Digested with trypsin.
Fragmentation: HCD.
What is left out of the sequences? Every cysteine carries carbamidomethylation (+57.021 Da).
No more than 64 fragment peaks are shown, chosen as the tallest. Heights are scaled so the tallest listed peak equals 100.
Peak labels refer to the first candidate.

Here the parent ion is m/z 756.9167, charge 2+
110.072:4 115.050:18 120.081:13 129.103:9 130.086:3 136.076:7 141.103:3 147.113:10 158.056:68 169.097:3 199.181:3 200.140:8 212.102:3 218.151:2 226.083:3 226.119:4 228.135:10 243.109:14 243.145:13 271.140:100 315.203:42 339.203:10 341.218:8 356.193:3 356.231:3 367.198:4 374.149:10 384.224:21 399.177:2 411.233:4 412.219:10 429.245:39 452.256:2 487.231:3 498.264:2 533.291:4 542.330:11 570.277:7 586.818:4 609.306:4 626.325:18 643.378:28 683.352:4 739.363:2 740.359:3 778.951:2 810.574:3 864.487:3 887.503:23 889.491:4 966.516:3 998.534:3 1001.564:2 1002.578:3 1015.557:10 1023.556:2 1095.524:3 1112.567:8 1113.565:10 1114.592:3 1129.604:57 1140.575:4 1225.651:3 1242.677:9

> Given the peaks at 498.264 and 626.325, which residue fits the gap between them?
Gap: 128.061 | Match: glutamine (Q) | Residue mass: 128.059

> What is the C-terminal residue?
K, lysine.

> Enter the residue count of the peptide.
13 amino acid residues.

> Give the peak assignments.
- y(1) +K, 147.113
- y(2) +A, 218.151
- y(3) +P, 315.203
- y(4) +N, 429.245
- y(5) +I, 542.330
- y(6) +T, 643.378
- y(8) +ML, 887.503
- y(9) +Q, 1015.557
- y(10) +N, 1129.604
- y(11) +I, 1242.677
- b(1) +(carb)-N, 158.056
- b(2) +L, 271.140
- b(3) +I, 384.224
- b(4) +N, 498.264
- b(5) +Q, 626.325
- y(1)-H2O, 129.103
- y(1)-NH3, 130.086
- y(2)-H2O, 200.140
- y(4)-H2O, 411.233
- y(4)-NH3, 412.219
- y(9)-NH3, 998.534
- y(10)-NH3, 1112.567
- y(11)-NH3, 1225.651
- b(3)-NH3, 367.198
- a(2), 243.145
- a(3), 356.231
- int PA-CO, 141.103
- int PA, 169.097
- int NP, 212.102
- int IN, 228.135
- int NQ, 243.109
- int LIN, 341.218
- int INQ, 356.193
- int NQM, 374.149
- int INQM, 487.231
- y(10)-NH3+i, 1113.565

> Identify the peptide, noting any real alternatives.
(carb)-NLINQMLTINPAK (very strong, 99%)

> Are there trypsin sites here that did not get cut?
None.

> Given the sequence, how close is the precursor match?
The deviation from the calculated m/z of 756.9138 is +3.9 ppm.

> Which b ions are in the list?
b1, b2, b3, b4 and b5.

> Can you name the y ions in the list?
y1, y2, y3, y4, y5, y6, y8, y9, y10 and y11.